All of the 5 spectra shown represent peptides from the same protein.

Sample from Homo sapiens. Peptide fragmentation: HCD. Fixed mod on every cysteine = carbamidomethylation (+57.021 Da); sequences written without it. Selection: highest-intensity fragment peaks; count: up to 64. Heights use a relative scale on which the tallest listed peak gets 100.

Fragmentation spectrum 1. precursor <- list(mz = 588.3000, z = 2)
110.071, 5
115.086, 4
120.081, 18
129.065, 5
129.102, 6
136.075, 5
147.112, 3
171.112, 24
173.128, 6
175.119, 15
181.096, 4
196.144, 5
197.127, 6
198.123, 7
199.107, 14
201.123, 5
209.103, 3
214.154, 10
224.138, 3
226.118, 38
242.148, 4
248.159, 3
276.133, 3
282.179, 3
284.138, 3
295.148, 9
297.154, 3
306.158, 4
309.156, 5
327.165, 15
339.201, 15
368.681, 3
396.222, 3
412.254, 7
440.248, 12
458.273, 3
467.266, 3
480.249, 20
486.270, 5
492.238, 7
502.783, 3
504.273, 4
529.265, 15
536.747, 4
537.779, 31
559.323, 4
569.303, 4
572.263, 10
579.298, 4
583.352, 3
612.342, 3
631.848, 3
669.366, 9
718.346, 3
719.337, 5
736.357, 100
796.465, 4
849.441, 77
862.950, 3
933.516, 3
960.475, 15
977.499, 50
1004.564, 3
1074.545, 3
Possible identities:
* TPQIFPWMR: fairly confident
Fragment assignments:
175.119  y1
306.158  y2
492.238  y3
295.148  y4++
736.357  y5
368.681  y5++
849.441  y6
977.499  y7
1074.545  y8
537.779  y8++
199.107  b2
327.165  b3
440.248  b4
572.263  y4-NH3
719.337  y5-NH3
960.475  y7-NH3
529.265  y8-NH3++
181.096  b2-H2O
309.156  b3-H2O
569.303  b5-H2O
171.112  a2
412.254  a4
579.298  precursor-H2O++
198.123  internal PQ-CO
214.154  internal QI-CO
226.118  internal PQ
242.148  internal QI
284.138  internal PW
339.201  internal PQI
486.270  internal PQIF
120.081  imm. F

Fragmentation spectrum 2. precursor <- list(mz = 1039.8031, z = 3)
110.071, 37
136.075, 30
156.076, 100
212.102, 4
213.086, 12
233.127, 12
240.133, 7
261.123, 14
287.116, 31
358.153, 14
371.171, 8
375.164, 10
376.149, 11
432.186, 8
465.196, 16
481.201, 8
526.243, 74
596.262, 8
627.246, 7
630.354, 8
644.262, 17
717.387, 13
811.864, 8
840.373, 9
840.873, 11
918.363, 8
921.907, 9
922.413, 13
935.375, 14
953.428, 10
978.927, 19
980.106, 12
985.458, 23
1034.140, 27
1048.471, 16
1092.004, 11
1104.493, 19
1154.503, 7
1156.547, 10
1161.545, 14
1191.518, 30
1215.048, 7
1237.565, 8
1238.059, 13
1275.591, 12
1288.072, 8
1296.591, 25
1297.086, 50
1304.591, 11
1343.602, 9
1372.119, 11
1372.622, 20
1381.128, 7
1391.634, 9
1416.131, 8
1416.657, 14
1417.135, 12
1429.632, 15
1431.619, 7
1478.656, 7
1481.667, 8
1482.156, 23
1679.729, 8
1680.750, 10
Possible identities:
* YPNGPDYQLLNYGSGSSLSGSYRDPAAMH: fairly confident
Fragment assignments:
156.076  y1
287.116  y2
358.153  y3
526.243  y5
1104.493  y10
1191.518  y11
596.262  y11++
1304.591  y12
1391.634  y13
1478.656  y14
811.864  y16++
1679.729  y17
840.373  y17++
921.907  y18++
978.927  y19++
1092.004  y21++
1237.565  y23++
1343.602  y25++
1372.119  y26++
261.123  b2
375.164  b3
432.186  b4
644.262  b6
935.375  b8
1048.471  b9
1161.545  b10
1275.591  b11
1296.591  b24++
1416.131  b27++
1481.667  b28++
627.246  b6-NH3
918.363  b8-NH3
1288.072  b24-NH3++
233.127  a2
1034.140  precursor-NH3+++
212.102  internal PN
213.086  internal PD
240.133  internal PAA
371.171  internal PAAM
376.149  internal PDY
481.201  internal PNGPD
110.071  imm. H
136.075  imm. Y
840.873  y17++ isotope
922.413  y18++ isotope
1238.059  y23++ isotope
1297.086  b24++ isotope
1372.622  y26++ isotope

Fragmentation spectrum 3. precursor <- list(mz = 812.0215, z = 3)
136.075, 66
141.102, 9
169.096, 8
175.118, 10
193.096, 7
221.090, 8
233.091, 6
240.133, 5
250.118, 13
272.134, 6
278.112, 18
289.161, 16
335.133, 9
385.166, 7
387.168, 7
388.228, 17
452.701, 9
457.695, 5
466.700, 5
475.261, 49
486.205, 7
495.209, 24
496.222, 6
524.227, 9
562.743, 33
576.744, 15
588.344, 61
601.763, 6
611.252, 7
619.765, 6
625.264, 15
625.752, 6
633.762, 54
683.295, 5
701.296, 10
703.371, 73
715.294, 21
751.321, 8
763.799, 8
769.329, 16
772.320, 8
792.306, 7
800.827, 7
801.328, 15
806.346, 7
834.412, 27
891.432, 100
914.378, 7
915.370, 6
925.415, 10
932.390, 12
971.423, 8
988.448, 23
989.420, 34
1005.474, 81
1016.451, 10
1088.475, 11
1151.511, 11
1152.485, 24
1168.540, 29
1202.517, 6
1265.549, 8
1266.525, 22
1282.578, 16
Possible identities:
* PAAM[Oxidation]HTGSYGYNYNGMDLSVNR: confident
Fragment assignments:
175.118  y1
289.161  y2
388.228  y3
475.261  y4
588.344  y5
703.371  y6
834.412  y7
891.432  y8
1005.474  y9
1168.540  y10
1282.578  y11
169.096  b2
240.133  b3
387.168  b4
524.227  b5
769.329  b8
385.166  b8++
932.390  b9
466.700  b9++
989.420  b10
495.209  b10++
1152.485  b11
576.744  b11++
1266.525  b12
633.762  b12++
715.294  b13++
772.320  b14++
800.827  b15++
272.134  y2-NH3
988.448  y9-NH3
1151.511  y10-NH3
1265.549  y11-NH3
751.321  b8-H2O
914.378  b9-H2O
457.695  b9-H2O++
925.415  b10-CH4SO
486.205  b10-H2O++
1088.475  b11-CH4SO
1202.517  b12-CH4SO
763.799  b14-NH3++
792.306  b15-NH3++
141.102  a2
806.346  precursor-NH3+++
193.096  internal YG-CO
221.090  internal YG
250.118  internal YN-CO
278.112  internal YN
335.133  internal GYN
136.075  imm. Y

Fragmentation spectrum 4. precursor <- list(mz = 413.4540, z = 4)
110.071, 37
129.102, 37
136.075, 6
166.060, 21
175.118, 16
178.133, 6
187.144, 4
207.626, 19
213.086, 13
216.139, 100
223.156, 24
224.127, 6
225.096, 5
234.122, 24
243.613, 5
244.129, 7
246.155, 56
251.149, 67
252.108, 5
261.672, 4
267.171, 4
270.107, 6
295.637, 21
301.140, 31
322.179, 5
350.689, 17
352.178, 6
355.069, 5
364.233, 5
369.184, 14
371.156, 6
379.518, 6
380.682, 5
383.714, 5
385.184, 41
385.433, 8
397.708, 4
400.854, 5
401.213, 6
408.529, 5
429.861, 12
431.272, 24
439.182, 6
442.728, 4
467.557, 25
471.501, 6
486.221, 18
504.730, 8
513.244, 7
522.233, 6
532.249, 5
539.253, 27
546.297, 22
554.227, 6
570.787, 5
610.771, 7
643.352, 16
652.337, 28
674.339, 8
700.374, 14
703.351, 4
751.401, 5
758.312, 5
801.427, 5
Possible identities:
* LHISHDM[Oxidation]TGPDGKRA: confident
Fragment assignments:
246.155  y2
431.272  y4
216.139  y4++
546.297  y5
643.352  y6
322.179  y6++
700.374  y7
350.689  y7++
801.427  y8
401.213  y8++
532.249  y10++
400.854  y11+++
429.861  y12+++
467.557  y13+++
513.244  y14+++
385.184  y14++++
251.149  b2
364.233  b3
703.351  b6
352.178  b6++
504.730  b9++
610.771  b11++
207.626  y4-NH3++
223.156  a2
213.086  internal PD
225.096  internal SH
270.107  internal GPD
371.156  internal TGPD
110.071  imm. H
385.433  y14++++ isotope

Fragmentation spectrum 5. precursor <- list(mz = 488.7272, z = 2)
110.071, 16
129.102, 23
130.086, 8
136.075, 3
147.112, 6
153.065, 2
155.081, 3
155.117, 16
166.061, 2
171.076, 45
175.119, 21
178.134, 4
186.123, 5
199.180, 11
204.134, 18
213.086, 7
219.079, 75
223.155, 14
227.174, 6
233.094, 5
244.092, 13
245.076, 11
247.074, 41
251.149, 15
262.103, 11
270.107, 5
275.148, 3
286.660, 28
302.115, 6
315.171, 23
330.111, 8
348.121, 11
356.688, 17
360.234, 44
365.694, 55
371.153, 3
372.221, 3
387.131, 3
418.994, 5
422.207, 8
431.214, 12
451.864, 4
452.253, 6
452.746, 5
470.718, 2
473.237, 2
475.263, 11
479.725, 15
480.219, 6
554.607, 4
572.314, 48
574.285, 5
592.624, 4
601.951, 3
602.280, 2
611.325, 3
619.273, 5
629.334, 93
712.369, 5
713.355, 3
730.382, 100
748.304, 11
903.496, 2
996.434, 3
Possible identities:
* DMTGPDGKR: confident
Fragment assignments:
175.119  y1
360.234  y3
475.263  y4
572.314  y5
286.660  y5++
629.334  y6
315.171  y6++
730.382  y7
365.694  y7++
431.214  y8++
247.074  b2
348.121  b3
611.325  y6-H2O
712.369  y7-H2O
713.355  y7-NH3
356.688  y7-H2O++
422.207  y8-H2O++
330.111  b3-H2O
387.131  b4-H2O
219.079  a2
479.725  precursor-H2O++
480.219  precursor-NH3++
155.081  internal GP
186.123  internal GK
213.086  internal PD
233.094  internal MT
270.107  internal GPD
371.153  internal TGPD

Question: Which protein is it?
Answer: Homeobox protein Hox-B5 (HOXB5, P09067).

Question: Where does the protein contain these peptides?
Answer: YPNGPDYQLLNYGSGSSLSGSYRDPAAMH (13-41), PAAMHTGSYGYNYNGMDLSVNR (37-58), TPQIFPWMR (173-181), LHISHDMTGPDGKRA (183-197), DMTGPDGKR (188-196).

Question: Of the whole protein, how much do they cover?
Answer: Covered residues: 70/269 (26%).